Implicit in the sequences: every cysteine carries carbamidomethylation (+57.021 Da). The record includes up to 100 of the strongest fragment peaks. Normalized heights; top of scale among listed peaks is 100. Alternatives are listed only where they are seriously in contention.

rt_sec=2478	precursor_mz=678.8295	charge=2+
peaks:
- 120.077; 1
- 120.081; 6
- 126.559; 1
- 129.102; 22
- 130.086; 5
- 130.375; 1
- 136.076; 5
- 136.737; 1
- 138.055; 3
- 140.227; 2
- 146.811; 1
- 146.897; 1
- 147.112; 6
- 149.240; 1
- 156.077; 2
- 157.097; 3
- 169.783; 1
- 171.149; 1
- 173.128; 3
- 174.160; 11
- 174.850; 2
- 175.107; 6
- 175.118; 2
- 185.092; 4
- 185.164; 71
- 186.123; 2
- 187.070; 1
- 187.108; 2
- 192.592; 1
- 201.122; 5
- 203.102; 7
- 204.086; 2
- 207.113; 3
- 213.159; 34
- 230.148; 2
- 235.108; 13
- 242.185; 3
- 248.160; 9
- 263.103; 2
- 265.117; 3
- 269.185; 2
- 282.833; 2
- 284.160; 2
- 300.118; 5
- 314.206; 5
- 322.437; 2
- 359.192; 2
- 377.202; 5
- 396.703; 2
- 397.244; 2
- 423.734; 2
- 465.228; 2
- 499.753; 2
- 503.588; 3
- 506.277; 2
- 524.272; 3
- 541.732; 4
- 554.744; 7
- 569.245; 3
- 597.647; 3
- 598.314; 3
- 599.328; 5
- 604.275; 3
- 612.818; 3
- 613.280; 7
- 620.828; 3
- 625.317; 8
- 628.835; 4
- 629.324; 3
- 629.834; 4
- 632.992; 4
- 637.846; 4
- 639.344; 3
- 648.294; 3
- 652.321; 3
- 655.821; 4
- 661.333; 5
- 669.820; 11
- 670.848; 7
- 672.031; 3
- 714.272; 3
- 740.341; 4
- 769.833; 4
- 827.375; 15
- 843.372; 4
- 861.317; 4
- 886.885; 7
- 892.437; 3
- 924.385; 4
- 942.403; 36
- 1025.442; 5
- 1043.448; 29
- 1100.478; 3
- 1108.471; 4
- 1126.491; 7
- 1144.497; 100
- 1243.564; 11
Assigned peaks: 147.112 -> y1 +K, 248.160 -> y2 +T, 377.202 -> y3 +E, 524.272 -> y4 +F, 625.317 -> y5 +T, 740.341 -> y6 +D, 827.375 -> y7 +S, 942.403 -> y8 +D, 1043.448 -> y9 +T, 1144.497 -> y10 +T, 1243.564 -> y11 +V, 213.159 -> b2 +IV, 314.206 -> b3 +T, 129.102 -> y1-H2O, 130.086 -> y1-NH3, 230.148 -> y2-H2O, 359.192 -> y3-H2O, 924.385 -> y8-H2O, 1025.442 -> y9-H2O, 1126.491 -> y10-H2O, 613.280 -> y11-H2O++, 397.244 -> b4-H2O, 185.164 -> a2, 669.820 -> p-H2O++, 173.128 -> int VT-CO, 175.107 -> int TT-CO, 185.092 -> int TT-H2O, 201.122 -> int VT, 203.102 -> int TT, 120.081 -> F immonium
ID: IVTTDSDTFETK
Confidence in the match: 0.99
Chemical formula: C58H93N13O24
Mass error: -0.9 ppm
Neutral mass: 1355.644 Da

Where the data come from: Proteins carried in extracellular vesicles of the probiotic Lactiplantibacillus plantarum PCM 2675 were identified by shotgun proteomics. Vesicles were isolated from cells grown on MRS agar, and two biological replicates were analysed; there is no comparison group in this dataset. Sample conditions: organism: Lactiplantibacillus plantarum; strain: PCM 2675; material: extracellular vesicles; medium: MRS agar. Cleaved with trypsin. Data acquired on Q Exactive HF.